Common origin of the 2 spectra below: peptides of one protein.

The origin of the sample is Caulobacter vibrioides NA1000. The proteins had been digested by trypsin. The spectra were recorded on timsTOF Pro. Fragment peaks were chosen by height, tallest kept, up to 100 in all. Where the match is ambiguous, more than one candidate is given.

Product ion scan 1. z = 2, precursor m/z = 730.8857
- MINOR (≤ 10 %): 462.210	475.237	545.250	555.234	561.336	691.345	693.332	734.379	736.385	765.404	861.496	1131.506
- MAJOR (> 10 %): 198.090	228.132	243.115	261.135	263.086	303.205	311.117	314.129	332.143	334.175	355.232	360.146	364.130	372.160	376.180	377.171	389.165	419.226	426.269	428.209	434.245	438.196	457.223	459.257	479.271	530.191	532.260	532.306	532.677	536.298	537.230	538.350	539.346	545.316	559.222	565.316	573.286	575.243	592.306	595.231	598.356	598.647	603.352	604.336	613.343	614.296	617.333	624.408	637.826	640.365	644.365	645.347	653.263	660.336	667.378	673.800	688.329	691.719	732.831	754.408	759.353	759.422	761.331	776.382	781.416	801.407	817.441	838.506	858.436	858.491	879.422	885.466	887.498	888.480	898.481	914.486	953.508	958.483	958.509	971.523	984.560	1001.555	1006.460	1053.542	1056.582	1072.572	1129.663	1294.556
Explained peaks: 389.165 is y_4, 332.143 is y_3, 532.306 is b_5, 573.286 is y_6, 888.480 is b_9, 1001.555 is b_10, 334.175 is b_3, 817.441 is b_8, 759.353 is y_8, 314.129 is y_3-H2O
Suggested sequence: LYGVVGIDALAGPSE
Probability correct: 0.99

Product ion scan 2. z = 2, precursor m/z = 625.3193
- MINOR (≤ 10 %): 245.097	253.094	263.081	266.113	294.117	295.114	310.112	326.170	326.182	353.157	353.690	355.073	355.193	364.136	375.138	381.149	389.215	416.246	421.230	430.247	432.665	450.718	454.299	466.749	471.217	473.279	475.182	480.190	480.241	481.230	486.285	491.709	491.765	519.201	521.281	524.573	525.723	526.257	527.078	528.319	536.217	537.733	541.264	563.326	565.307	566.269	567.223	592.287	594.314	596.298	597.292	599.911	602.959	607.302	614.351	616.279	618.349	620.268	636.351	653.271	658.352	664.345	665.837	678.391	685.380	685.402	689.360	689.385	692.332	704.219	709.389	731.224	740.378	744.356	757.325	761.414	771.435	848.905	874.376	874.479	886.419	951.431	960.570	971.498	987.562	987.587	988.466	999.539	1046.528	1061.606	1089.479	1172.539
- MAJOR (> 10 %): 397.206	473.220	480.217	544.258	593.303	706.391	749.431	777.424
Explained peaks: 777.424 is b_8, 593.303 is b_6, 473.220 is y_4, 706.391 is b_7, 480.217 is b_5, 544.258 is y_5, 397.206 is internal APLD, 749.431 is a_8, 389.215 is b_8 2+, 326.170 is internal PLD, 353.157 is a_4, 565.307 is a_6, 381.149 is b_4, 310.112 is b_3, 526.257 is y_5-H2O, 253.094 is b_2, 987.562 is b_10, 678.391 is a_7, 874.479 is b_9
Suggested sequence: DHGAVIIAPLDE
Probability correct: 0.99

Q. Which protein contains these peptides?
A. Histidinol dehydrogenase (hisD, Q9A5V1).

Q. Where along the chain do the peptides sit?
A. LYGVVGIDALAGPSE (221-235), DHGAVIIAPLDE (301-312).

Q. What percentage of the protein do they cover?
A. Out of 428 residues, 27; that is 6%.